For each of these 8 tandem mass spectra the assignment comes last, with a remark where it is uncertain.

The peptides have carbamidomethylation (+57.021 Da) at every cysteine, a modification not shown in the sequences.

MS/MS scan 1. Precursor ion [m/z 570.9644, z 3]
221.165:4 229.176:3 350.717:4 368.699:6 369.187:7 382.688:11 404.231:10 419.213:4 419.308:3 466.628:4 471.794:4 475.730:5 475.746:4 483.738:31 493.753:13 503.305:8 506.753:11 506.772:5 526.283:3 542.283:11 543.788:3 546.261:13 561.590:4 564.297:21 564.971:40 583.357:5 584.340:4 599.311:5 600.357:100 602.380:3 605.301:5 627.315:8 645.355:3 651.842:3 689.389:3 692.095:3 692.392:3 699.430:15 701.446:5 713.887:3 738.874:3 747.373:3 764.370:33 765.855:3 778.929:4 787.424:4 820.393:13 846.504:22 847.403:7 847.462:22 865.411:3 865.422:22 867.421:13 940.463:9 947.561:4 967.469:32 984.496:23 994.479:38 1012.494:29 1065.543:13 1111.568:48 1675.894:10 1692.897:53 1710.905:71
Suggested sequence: HFRGEHTFVPVTQR (very strong, 99%)
Modifications: none; Monoisotopic mass: 1709.8750 Da; Order not shown by the fragments: R3-H6, T12-R14
Fragment ions:
221.165 4 ?
229.176 3 ?
350.717 4 ?
368.699 6 ?
369.187 7 ?
382.688 11 b6++
404.231 10 y3
419.213 4 ?
419.308 3 ?
466.628 4 ?
471.794 4 ?
475.730 5 ?
475.746 4 ?
483.738 31 ?
493.753 13 ?
503.305 8 y4
506.753 11 b8++
506.772 5 ?
526.283 3 ?
542.283 11 ?
543.788 3 ?
546.261 13 ?
561.590 4 ?
564.297 21 ?
564.971 40 precursor-H2O+++
583.357 5 ?
584.340 4 ?
599.311 5 ?
600.357 100 y5
602.380 3 ?
605.301 5 ?
627.315 8 y11-NH3++
645.355 3 ?
651.842 3 ?
689.389 3 ?
692.095 3 ?
692.392 3 ?
699.430 15 y6
701.446 5 ?
713.887 3 y12++
738.874 3 ?
747.373 3 ?
764.370 33 b6
765.855 3 ?
778.929 4 ?
787.424 4 y13++
820.393 13 ?
846.504 22 y7
847.403 7 b7-H2O
847.462 22 ?
865.411 3 b7
865.422 22 ?
867.421 13 ?
940.463 9 ?
947.561 4 y8
967.469 32 ?
984.496 23 a8
994.479 38 b8-H2O
1012.494 29 b8
1065.543 13 ?
1111.568 48 b9
1675.894 10 ?
1692.897 53 ?
1710.905 71 precursor

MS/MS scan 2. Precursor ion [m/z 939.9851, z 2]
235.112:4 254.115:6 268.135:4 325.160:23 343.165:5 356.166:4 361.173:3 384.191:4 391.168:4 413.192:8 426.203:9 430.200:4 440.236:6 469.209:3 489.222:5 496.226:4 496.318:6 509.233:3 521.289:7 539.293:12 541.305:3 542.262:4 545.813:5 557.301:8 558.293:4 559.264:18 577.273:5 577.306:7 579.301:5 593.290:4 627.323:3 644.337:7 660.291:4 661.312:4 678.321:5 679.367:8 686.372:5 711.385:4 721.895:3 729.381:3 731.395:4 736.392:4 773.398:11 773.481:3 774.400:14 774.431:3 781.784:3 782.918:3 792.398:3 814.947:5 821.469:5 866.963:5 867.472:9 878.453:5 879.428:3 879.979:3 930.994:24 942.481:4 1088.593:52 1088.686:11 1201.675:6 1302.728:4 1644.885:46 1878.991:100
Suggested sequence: FSPSSATIPLAATGGMDKK (strong, 90%)
Modifications: none; Monoisotopic mass: 1877.9557 Da; Order not shown by the fragments: F1-S2, S4-A6, P9-L10, A11-G15, M16-K19
Fragment ions:
235.112 4 b2
254.115 6 ?
268.135 4 ?
325.160 23 ?
343.165 5 int PSSA
356.166 4 ?
361.173 3 ?
384.191 4 ?
391.168 4 ?
413.192 8 ?
426.203 9 ?
430.200 4 ?
440.236 6 ?
469.209 3 ?
489.222 5 ?
496.226 4 ?
496.318 6 ?
509.233 3 ?
521.289 7 y4
539.293 12 ?
541.305 3 ?
542.262 4 ?
545.813 5 ?
557.301 8 int PSSATI
558.293 4 ?
559.264 18 b6-H2O
577.273 5 b6
577.306 7 ?
579.301 5 ?
593.290 4 ?
627.323 3 ?
644.337 7 ?
660.291 4 ?
661.312 4 ?
678.321 5 b7
679.367 8 ?
686.372 5 ?
711.385 4 ?
721.895 3 y15-H2O++
729.381 3 ?
731.395 4 ?
736.392 4 ?
773.398 11 b8-H2O
773.481 3 ?
774.400 14 ?
774.431 3 y16++
781.784 3 ?
782.918 3 ?
792.398 3 ?
814.947 5 ?
821.469 5 ?
866.963 5 ?
867.472 9 ?
878.453 5 y9
879.428 3 ?
879.979 3 ?
930.994 24 precursor-H2O++
942.481 4 ?
1088.593 52 y11
1088.686 11 ?
1201.675 6 y12
1302.728 4 y13
1644.885 46 y17
1878.991 100 precursor

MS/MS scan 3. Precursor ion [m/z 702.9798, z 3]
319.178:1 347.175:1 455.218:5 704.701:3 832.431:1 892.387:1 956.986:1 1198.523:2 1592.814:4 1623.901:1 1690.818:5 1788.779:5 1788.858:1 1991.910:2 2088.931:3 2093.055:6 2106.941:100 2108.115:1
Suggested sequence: DADDARYYLDGRDFDGSR (weak, 60%)
Fragment ions:
319.178 1 y3
347.175 1 ?
455.218 5 y8++
704.701 3 ?
832.431 1 ?
892.387 1 ?
956.986 1 ?
1198.523 2 b10
1592.814 4 ?
1623.901 1 ?
1690.818 5 y14
1788.779 5 b15
1788.858 1 ?
1991.910 2 y17
2088.931 3 ?
2093.055 6 ?
2106.941 100 precursor
2108.115 1 ?

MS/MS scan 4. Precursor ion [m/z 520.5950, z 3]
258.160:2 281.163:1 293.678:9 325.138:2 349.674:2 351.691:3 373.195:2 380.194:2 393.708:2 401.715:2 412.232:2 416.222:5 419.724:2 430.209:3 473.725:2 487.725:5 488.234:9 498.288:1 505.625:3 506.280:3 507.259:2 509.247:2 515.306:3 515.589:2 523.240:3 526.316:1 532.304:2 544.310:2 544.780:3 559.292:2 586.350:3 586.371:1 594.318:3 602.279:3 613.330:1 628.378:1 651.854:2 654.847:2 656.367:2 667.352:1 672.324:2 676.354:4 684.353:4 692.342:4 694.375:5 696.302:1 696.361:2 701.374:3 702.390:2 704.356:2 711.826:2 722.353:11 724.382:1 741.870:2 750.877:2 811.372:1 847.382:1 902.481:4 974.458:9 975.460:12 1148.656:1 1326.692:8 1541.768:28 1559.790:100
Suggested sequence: SERVSYHDAPSRR (strong, 90%)
Modifications: none; Monoisotopic mass: 1558.7601 Da; Order not shown by the fragments: S1-V4, P10-R13
Fragment ions:
258.160 2 y4++
281.163 1 ?
293.678 9 y5++
325.138 2 ?
349.674 2 ?
351.691 3 ?
373.195 2 ?
380.194 2 ?
393.708 2 ?
401.715 2 ?
412.232 2 ?
416.222 5 ?
419.724 2 y7++
430.209 3 b7++
473.725 2 ?
487.725 5 b8++
488.234 9 ?
498.288 1 y4-NH3
505.625 3 ?
506.280 3 ?
507.259 2 ?
509.247 2 ?
515.306 3 y4
515.589 2 ?
523.240 3 b9++
526.316 1 ?
532.304 2 ?
544.310 2 ?
544.780 3 y9++
559.292 2 b5
586.350 3 y5
586.371 1 ?
594.318 3 ?
602.279 3 ?
613.330 1 ?
628.378 1 ?
651.854 2 ?
654.847 2 ?
656.367 2 ?
667.352 1 ?
672.324 2 ?
676.354 4 ?
684.353 4 y6-NH3
692.342 4 ?
694.375 5 ?
696.302 1 ?
696.361 2 ?
701.374 3 y6
702.390 2 ?
704.356 2 b6-H2O
711.826 2 ?
722.353 11 b6
724.382 1 ?
741.870 2 ?
750.877 2 ?
811.372 1 ?
847.382 1 ?
902.481 4 ?
974.458 9 b8
975.460 12 ?
1148.656 1 ?
1326.692 8 y11-NH3
1541.768 28 ?
1559.790 100 precursor

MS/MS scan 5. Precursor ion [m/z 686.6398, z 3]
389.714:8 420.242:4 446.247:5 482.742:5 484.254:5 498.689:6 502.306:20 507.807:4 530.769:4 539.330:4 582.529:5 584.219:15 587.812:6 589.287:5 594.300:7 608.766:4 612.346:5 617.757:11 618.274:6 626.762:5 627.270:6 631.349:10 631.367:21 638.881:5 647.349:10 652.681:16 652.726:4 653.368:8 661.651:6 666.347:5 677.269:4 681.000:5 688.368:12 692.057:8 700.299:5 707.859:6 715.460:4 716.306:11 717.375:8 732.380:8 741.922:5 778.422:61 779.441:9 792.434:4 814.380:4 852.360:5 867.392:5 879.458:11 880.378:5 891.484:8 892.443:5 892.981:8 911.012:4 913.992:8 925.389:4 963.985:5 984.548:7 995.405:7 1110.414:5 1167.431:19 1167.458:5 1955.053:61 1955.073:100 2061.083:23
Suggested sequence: SDRGEDGYDDGIFEDLVR (strong, 90%)
Modifications: none; Monoisotopic mass: 2056.8974 Da; Order not shown by the fragments: S1-D10, D15-R18
Fragment ions:
389.714 8 y6++
420.242 4 ?
446.247 5 y7++
482.742 5 ?
484.254 5 ?
498.689 6 ?
502.306 20 y4
507.807 4 ?
530.769 4 ?
539.330 4 ?
582.529 5 ?
584.219 15 b11++
587.812 6 ?
589.287 5 ?
594.300 7 ?
608.766 4 ?
612.346 5 ?
617.757 11 ?
618.274 6 ?
626.762 5 ?
627.270 6 ?
631.349 10 y5
631.367 21 ?
638.881 5 ?
647.349 10 ?
652.681 16 ?
652.726 4 ?
653.368 8 ?
661.651 6 ?
666.347 5 ?
677.269 4 ?
681.000 5 ?
688.368 12 ?
692.057 8 ?
700.299 5 ?
707.859 6 ?
715.460 4 ?
716.306 11 ?
717.375 8 ?
732.380 8 ?
741.922 5 ?
778.422 61 y6
779.441 9 ?
792.434 4 ?
814.380 4 ?
852.360 5 ?
867.392 5 ?
879.458 11 ?
880.378 5 ?
891.484 8 y7
892.443 5 ?
892.981 8 ?
911.012 4 ?
913.992 8 ?
925.389 4 ?
963.985 5 ?
984.548 7 ?
995.405 7 ?
1110.414 5 b10
1167.431 19 b11
1167.458 5 ?
1955.053 61 ?
1955.073 100 ?
2061.083 23 ?

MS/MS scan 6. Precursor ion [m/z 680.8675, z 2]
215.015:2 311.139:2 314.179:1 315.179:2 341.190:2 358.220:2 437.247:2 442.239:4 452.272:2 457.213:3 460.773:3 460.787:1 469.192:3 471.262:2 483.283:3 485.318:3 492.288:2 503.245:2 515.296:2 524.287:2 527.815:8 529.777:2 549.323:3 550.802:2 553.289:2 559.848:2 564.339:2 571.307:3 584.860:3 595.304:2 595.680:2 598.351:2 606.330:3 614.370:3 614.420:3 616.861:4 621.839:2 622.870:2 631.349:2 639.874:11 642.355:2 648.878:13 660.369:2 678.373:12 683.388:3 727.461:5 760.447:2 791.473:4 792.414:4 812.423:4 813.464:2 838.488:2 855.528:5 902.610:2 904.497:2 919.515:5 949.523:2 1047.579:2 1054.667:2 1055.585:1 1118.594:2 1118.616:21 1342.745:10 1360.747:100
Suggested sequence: ELAQQIEKVM[Oxidation]R (strong, 90%)
Modifications: oxidation on M10; Monoisotopic mass: 1359.7180 Da; Order not shown by the fragments: E1-L2, Q5-I6, K8-R11
Fragment ions:
215.015 2 ?
311.139 2 ?
314.179 1 b3
315.179 2 ?
341.190 2 ?
358.220 2 ?
437.247 2 ?
442.239 4 b4
452.272 2 ?
457.213 3 ?
460.773 3 ?
460.787 1 ?
469.192 3 ?
471.262 2 ?
483.283 3 ?
485.318 3 ?
492.288 2 y8-CH4SO++
503.245 2 ?
515.296 2 ?
524.287 2 y8++
527.815 8 ?
529.777 2 ?
549.323 3 y4
550.802 2 y9-H2O++
553.289 2 ?
559.848 2 ?
564.339 2 ?
571.307 3 ?
584.860 3 ?
595.304 2 ?
595.680 2 ?
598.351 2 ?
606.330 3 ?
614.370 3 y5-CH4SO
614.420 3 ?
616.861 4 ?
621.839 2 ?
622.870 2 ?
631.349 2 ?
639.874 11 ?
642.355 2 ?
648.878 13 precursor-CH4SO++
660.369 2 y5-H2O
678.373 12 y5
683.388 3 b6
727.461 5 ?
760.447 2 ?
791.473 4 ?
792.414 4 ?
812.423 4 b7
813.464 2 ?
838.488 2 ?
855.528 5 ?
902.610 2 ?
904.497 2 ?
919.515 5 y7
949.523 2 ?
1047.579 2 y8
1054.667 2 ?
1055.585 1 ?
1118.594 2 y9
1118.616 21 ?
1342.745 10 ?
1360.747 100 precursor

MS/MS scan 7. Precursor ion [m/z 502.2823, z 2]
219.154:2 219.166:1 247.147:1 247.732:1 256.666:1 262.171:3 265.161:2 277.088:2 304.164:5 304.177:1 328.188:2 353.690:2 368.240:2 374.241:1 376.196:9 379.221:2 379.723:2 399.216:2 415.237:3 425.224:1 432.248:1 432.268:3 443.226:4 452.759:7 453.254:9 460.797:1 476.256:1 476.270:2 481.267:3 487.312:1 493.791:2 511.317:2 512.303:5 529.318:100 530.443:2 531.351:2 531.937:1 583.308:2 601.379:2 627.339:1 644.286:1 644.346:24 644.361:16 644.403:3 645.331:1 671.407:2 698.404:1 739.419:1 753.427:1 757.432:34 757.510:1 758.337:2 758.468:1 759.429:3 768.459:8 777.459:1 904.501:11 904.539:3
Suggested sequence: VFLDPKER (very strong, 99%)
Modifications: none; Monoisotopic mass: 1002.5498 Da; Order not shown by the fragments: E7-R8
Fragment ions:
219.154 2 a2
219.166 1 ?
247.147 1 b2
247.732 1 ?
256.666 1 ?
262.171 3 ?
265.161 2 y4++
277.088 2 ?
304.164 5 y2
304.177 1 ?
328.188 2 ?
353.690 2 ?
368.240 2 ?
374.241 1 ?
376.196 9 ?
379.221 2 y6++
379.723 2 ?
399.216 2 ?
415.237 3 y3-NH3
425.224 1 ?
432.248 1 ?
432.268 3 y3
443.226 4 ?
452.759 7 y7++
453.254 9 ?
460.797 1 ?
476.256 1 ?
476.270 2 ?
481.267 3 ?
487.312 1 ?
493.791 2 ?
511.317 2 ?
512.303 5 ?
529.318 100 y4
530.443 2 ?
531.351 2 ?
531.937 1 ?
583.308 2 ?
601.379 2 ?
627.339 1 ?
644.286 1 ?
644.346 24 y5
644.361 16 ?
644.403 3 ?
645.331 1 ?
671.407 2 ?
698.404 1 ?
739.419 1 y6-H2O
753.427 1 ?
757.432 34 y6
757.510 1 ?
758.337 2 ?
758.468 1 ?
759.429 3 ?
768.459 8 ?
777.459 1 ?
904.501 11 y7
904.539 3 ?

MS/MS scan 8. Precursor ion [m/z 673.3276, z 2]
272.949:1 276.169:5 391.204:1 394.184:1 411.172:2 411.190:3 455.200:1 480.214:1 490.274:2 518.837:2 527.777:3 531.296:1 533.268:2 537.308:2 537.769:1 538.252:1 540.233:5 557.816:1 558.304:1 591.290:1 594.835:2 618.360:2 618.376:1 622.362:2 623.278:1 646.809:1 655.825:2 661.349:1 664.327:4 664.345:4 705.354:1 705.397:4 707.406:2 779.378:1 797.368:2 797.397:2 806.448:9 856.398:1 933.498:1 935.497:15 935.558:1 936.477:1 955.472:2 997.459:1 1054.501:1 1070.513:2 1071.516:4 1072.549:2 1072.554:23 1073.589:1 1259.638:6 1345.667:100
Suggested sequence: SWHETSKVDTR (very strong, 99%)
Modifications: none; Monoisotopic mass: 1344.6422 Da; Order not shown by the fragments: S1-W2, T10-R11
Fragment ions:
272.949 1 ?
276.169 5 y2
391.204 1 y3
394.184 1 ?
411.172 2 b3
411.190 3 ?
455.200 1 ?
480.214 1 ?
490.274 2 y4
518.837 2 ?
527.777 3 y9-H2O++
531.296 1 ?
533.268 2 ?
537.308 2 ?
537.769 1 ?
538.252 1 ?
540.233 5 b4
557.816 1 ?
558.304 1 ?
591.290 1 ?
594.835 2 ?
618.360 2 y5
618.376 1 ?
622.362 2 ?
623.278 1 ?
646.809 1 ?
655.825 2 ?
661.349 1 ?
664.327 4 precursor-H2O++
664.345 4 ?
705.354 1 ?
705.397 4 y6
707.406 2 ?
779.378 1 ?
797.368 2 ?
797.397 2 ?
806.448 9 y7
856.398 1 b7
933.498 1 ?
935.497 15 y8
935.558 1 ?
936.477 1 ?
955.472 2 b8
997.459 1 ?
1054.501 1 ?
1070.513 2 b9
1071.516 4 ?
1072.549 2 y9
1072.554 23 ?
1073.589 1 ?
1259.638 6 ?
1345.667 100 precursor

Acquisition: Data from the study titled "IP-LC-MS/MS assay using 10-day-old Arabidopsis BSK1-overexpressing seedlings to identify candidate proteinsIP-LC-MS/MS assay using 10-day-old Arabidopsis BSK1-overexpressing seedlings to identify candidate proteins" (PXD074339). Taxonomy: Arabidopsis thaliana. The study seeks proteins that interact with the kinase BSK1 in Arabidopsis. Conditions of this sample: material: seedlings; time: 10 days; extract: anti-GFP immunoprecipitation. Proteolysis was carried out with trypsin. The measurements used timsTOF Pro as the mass spectrometer and CID for fragmentation.